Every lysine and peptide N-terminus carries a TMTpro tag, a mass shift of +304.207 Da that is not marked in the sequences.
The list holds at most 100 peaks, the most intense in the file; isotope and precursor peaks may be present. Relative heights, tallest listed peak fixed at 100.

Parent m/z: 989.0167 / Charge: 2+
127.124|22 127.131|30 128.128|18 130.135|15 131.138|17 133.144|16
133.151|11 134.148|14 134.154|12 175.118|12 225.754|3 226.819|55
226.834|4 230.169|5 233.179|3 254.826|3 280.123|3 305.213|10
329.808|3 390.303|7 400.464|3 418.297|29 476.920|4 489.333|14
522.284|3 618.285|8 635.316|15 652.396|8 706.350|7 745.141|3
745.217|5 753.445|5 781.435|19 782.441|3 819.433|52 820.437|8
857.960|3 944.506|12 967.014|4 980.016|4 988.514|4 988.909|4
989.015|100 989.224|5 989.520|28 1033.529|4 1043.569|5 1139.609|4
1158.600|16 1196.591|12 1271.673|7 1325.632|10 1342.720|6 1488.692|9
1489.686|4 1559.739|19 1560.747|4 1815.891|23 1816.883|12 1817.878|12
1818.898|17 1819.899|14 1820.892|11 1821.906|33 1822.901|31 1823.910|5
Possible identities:
1. LAYEYVDLAPFTDR (99%)
Mass error: -1.4 ppm
Bond coverage: 10 of 13
Protein's organism: Bdellovibrio bacteriovorus
Measured neutral mass: 1976.019 Da
Stretches of unproven order: P10-D13
Interpreted peaks: precursor++ at 989.015, y7 at 819.433, tag reporter at 127.131, b1 at 418.297, precursor++ isotope at 989.520, tag reporter at 127.124, b4 at 781.435, y13 at 1559.739, tag reporter at 128.128, tag reporter at 131.138, b7 at 1158.600, tag reporter at 133.144, y5 at 635.316, tag reporter at 130.135, b2 at 489.333, tag reporter at 134.148, tag reporter at 134.154, y10 at 1196.591, y1 at 175.118, b5 at 944.506, tag reporter at 133.151, whole tag at 305.213, y11 at 1325.632, y12 at 1488.692, b3 at 652.396, y7 isotope at 820.437, y5-NH3 at 618.285, b8 at 1271.673, a1 at 390.303, y6 at 706.350, b9 at 1342.720, a4 at 753.445, b6 at 1043.569, y9 at 1033.529, y13 isotope at 1560.747, y12 isotope at 1489.686, precursor-H2O++ at 980.016, b4 isotope at 782.441

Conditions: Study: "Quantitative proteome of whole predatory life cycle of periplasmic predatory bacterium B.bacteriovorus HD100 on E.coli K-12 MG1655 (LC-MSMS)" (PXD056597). Sample species: Bdellovibrio bacteriovorus HD100. Protease used: trypsin. Tandem mass spectra were obtained on Orbitrap Fusion Lumos.